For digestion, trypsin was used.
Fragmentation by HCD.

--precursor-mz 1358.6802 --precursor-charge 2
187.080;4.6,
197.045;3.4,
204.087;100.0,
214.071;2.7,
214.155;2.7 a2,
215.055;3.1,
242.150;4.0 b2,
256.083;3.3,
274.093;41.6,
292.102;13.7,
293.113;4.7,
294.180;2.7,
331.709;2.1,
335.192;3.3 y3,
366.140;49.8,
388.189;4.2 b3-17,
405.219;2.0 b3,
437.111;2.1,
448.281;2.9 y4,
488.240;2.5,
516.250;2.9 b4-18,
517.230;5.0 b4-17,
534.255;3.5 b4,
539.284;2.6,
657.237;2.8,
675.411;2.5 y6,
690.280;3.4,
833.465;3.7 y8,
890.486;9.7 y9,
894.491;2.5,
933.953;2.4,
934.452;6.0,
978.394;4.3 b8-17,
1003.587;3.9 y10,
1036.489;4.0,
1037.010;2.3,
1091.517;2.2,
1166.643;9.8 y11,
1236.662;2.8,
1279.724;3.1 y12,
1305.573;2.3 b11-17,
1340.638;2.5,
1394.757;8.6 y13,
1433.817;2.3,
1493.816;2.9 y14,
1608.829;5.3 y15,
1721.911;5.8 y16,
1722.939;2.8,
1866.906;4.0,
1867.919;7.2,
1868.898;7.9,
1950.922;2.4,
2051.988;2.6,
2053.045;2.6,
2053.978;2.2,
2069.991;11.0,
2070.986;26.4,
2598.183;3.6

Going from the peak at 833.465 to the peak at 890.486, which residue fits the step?
A residue mass of 57.021, that of glycine (G), matches the observed gap of 57.021.

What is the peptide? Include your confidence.
- QIYEMSNELDVDIYLGGTNLLTSK [99%]